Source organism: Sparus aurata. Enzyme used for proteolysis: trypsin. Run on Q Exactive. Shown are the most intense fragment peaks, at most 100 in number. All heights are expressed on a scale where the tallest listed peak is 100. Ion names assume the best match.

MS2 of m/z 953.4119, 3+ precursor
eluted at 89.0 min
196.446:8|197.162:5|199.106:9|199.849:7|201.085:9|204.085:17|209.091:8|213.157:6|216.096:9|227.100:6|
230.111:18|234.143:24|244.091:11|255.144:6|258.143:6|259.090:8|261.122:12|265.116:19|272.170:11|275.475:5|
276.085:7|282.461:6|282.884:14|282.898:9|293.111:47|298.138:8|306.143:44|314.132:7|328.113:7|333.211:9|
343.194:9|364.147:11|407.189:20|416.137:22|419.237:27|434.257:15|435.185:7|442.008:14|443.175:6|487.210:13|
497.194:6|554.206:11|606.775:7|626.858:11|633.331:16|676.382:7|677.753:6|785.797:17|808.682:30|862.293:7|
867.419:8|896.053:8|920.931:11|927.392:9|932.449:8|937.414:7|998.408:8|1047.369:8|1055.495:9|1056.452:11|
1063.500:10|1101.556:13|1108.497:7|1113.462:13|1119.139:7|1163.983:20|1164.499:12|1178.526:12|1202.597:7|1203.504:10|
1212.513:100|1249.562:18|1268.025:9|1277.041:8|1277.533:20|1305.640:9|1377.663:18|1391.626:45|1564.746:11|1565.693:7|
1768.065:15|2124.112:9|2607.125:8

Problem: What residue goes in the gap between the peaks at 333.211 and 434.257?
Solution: Delta = 101.046; match: threonine (T) (residue mass 101.048).

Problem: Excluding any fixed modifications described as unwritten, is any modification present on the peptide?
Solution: Yes. Present: carbamidomethylation on C10.

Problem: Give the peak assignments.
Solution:
- 234.143: y(2) +SK
- 333.211: y(3) +V
- 434.257: y(4) +T
- 676.382: y(6) +EL
- 1063.500: y(9) +EEE
- 1178.526: y(10) +D
- 1249.562: y(11) +A
- 1377.663: y(12) +K
- 1113.462: y(18)^2
- 1163.983: y(19)^2 +T
- 1212.513: y(20)^2 +P
- 1277.041: y(21)^2 +E
- 306.143: b(3) +AAY
- 435.185: b(4) +E
- 1203.504: y(20)-H2O^2
- 1268.025: y(21)-H2O^2
- 407.189: a(4)
- 314.132: internal-PTD
- 364.147: internal-AYE
- 443.175: internal-EPTD
- 1277.533: y(21)^2 isotope

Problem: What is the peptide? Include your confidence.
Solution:
- AAYEPTDEEC[+57.0215]EWKADEEEELTVSK, 0.99

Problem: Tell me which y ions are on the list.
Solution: y2, y3, y4, y6, y9, y10, y11, y12, y18, y19, y20 and y21.